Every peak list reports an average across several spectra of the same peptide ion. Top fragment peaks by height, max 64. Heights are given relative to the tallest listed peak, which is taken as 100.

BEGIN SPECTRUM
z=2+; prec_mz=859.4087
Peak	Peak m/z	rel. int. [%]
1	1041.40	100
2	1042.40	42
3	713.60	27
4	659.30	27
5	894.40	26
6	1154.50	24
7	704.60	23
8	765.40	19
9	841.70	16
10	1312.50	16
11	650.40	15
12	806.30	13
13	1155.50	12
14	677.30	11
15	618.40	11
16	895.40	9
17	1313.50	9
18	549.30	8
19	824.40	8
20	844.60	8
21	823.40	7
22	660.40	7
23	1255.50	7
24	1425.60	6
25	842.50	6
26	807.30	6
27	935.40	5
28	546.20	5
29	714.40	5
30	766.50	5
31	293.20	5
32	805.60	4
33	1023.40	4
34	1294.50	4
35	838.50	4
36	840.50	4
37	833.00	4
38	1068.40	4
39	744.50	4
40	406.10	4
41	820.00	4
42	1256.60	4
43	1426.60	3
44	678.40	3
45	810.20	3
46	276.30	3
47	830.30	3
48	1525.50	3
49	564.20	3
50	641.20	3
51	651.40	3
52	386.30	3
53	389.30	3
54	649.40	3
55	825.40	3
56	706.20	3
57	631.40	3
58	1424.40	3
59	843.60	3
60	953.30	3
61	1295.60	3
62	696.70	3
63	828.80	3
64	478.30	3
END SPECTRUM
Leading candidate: YELGTIFEDTC(+57.02)LTR
Posterior probability: 99%
Modifications: carbamidomethylation on C11; Molecular formula: C75H116N18O26S; Monoisotopic mass: 1716.8029 Da; Matched intensity: 80%; Bonds covered: 11 of 13; Stretches of unproven order: Y1-E2, T13-R14
Interpreted peaks: 1041.40 = y8 | 1042.40 = y8 M+1 | 713.60 = y12^2 | 659.30 = b6-H2O | 894.40 = y7 | 1154.50 = y9 | 704.60 = y12-H2O^2 | 765.40 = y6 | 1312.50 = y11 | 650.40 = y5 | 806.30 = b7-H2O | 1155.50 = y9 M+1 | 677.30 = b6 | 895.40 = y7 M+1 | 1313.50 = y11 M+1 | 549.30 = y4 | 824.40 = b7 | 660.40 = b6-H2O M+1 | 1255.50 = y10 | 807.30 = b7-H2O M+1 | 935.40 = b8-H2O | 546.20 = b5-H2O | 766.50 = y6 M+1 | 293.20 = b2 | 1023.40 = y8-H2O | 1294.50 = y11-H2O | 1068.40 = b9 | 406.10 = b3 | 1256.60 = y10 M+1 | 678.40 = b6 M+1 | 276.30 = y2 | 1525.50 = b13-H2O | 564.20 = b5 | 651.40 = y5 M+1 | 389.30 = y3 | 649.40 = a6 | 825.40 = b7 M+1 | 953.30 = b8

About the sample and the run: The sample was prepared from Rattus norvegicus. Dissociation method: CID. MS2 resolution: low (0.5 m/z tolerance).